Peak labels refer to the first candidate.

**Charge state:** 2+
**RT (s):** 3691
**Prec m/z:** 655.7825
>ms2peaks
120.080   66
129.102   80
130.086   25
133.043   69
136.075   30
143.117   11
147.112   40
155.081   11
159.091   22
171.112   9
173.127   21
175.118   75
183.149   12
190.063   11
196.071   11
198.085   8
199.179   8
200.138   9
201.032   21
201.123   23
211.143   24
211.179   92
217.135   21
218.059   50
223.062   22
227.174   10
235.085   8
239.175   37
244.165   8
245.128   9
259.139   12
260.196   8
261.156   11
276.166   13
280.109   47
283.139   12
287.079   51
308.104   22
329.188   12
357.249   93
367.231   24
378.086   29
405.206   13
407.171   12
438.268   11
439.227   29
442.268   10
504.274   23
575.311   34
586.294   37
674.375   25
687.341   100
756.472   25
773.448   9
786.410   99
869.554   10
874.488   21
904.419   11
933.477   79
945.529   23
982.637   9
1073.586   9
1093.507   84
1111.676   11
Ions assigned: 175.12 [y1] | 276.17 [y2] | 439.23 [y3] | 586.29 [y4] | 687.34 [y5] | 786.41 [y6] | 933.48 [y7] | 1093.51 [y8] | 218.06 [b2] | 378.09 [b3] | 259.14 [y2-NH3] | 190.06 [a2] | 407.17 [int(C(cam)FV)] | 120.08 [Imm-F] | 133.04 [Imm-C(cam)] | 136.08 [Imm-Y]
Assignment: GC(cam)C(cam)FVTFYTR
Certainty: 99%
Next best: none
Molecular formula: C58H83N15O16S2
Monoisotopic mass: 1309.5584 Da
Bond coverage: 8 of 9
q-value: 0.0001

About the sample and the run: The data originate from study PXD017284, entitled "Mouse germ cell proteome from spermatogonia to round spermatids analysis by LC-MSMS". The sample derives from Mus musculus. Digestion protease: trypsin. Tandem mass spectra were obtained on Q Exactive HF by means of HCD fragmentation.